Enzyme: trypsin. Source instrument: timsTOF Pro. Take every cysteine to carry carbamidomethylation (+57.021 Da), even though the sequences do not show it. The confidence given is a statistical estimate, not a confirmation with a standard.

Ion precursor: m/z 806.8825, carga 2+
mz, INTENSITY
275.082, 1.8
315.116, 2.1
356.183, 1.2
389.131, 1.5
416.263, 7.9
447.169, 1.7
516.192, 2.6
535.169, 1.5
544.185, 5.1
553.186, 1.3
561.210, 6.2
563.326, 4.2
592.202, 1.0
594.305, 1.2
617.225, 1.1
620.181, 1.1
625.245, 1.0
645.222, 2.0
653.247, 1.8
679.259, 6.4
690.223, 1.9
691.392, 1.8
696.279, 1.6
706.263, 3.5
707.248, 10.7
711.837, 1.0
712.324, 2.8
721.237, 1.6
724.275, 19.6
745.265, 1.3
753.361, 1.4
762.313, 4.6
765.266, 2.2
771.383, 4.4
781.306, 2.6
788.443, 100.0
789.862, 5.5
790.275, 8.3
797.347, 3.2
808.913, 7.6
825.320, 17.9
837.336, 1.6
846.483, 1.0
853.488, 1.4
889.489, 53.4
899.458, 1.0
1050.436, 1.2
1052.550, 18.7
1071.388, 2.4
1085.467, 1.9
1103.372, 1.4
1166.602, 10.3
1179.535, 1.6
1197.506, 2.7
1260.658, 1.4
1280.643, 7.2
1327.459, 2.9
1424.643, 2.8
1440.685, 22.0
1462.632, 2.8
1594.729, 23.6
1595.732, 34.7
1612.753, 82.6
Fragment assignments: internal CN at 275.08; b3-H2O at 315.12; y3 at 416.26; b4 at 447.17; b5-NH3 at 544.19; b5 at 561.21; y4 at 563.33; y5 at 691.39; a6 at 696.28; b6-H2O at 706.26; b6-NH3 at 707.25; y11-H2O^2 at 711.84; y11-NH3^2 at 712.32; b6 at 724.28; y6 at 788.44; b7 at 825.32; y7 at 889.49; b9 at 1050.44; y8 at 1052.55; y9 at 1166.60; b10 at 1197.51; y10 at 1280.64; y11 at 1440.69; precursor at 1612.75
Best candidate: ATCNNYTPQFQLR
Certainty: very strong
Not ruled out: n/a
Modified residues: only the fixed ones
Elemental formula: C69H105N21O22S
Theoretical neutral mass: 1611.7464 Da
Error: +2.5 ppm
Share of listed intensity explained: 72%
Backbone bonds with an ion: 9 of 12
Precursor neutral mass: 1611.750 Da